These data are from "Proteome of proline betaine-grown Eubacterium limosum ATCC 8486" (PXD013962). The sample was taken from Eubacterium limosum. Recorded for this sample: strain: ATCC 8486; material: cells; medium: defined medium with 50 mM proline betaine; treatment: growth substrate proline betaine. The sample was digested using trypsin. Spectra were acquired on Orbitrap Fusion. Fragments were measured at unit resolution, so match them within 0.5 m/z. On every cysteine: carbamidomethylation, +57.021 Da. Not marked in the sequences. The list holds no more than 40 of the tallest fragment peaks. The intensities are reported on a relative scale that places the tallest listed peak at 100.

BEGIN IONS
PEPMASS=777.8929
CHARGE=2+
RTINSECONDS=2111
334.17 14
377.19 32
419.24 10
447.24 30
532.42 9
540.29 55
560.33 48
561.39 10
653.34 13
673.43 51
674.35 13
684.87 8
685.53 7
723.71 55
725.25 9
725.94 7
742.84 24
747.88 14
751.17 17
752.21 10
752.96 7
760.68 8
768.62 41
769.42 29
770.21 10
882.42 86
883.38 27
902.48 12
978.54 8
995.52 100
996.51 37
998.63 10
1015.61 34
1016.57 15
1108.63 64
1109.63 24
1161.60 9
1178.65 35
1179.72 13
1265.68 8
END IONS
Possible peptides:
1. ADFIILNDIYSDR (99%)
Modified residues: none
Intensity explained: 76%
Backbone bonds with an ion: 9 of 12
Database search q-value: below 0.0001
Protein match: UDP-N-acetylmuramate--L-alanine ligase (murC, A0ABT5UVH3)
Taxon: Eubacterium limosum
Observed mass: 1553.771 Da
Residues the ladder does not order: A1-D2, N7-D8, D12-R13
Matched peaks: 334.17: b3, 377.19: y3, 419.24: a4, 447.24: b4, 532.42: a5, 540.29: y4, 560.33: b5, 561.39: b5 iso1, 653.34: y5, 673.43: b6, 674.35: b6 iso1, 684.87: y11++, 882.42: y7, 883.38: y7 iso1, 902.48: b8, 978.54: y8-NH3, 995.52: y8, 996.51: y8 iso1, 998.63: b9-NH3, 1015.61: b9, 1016.57: b9 iso1, 1108.63: y9, 1109.63: y9 iso1, 1161.60: b10-NH3, 1178.65: b10, 1179.72: b10 iso1, 1265.68: b11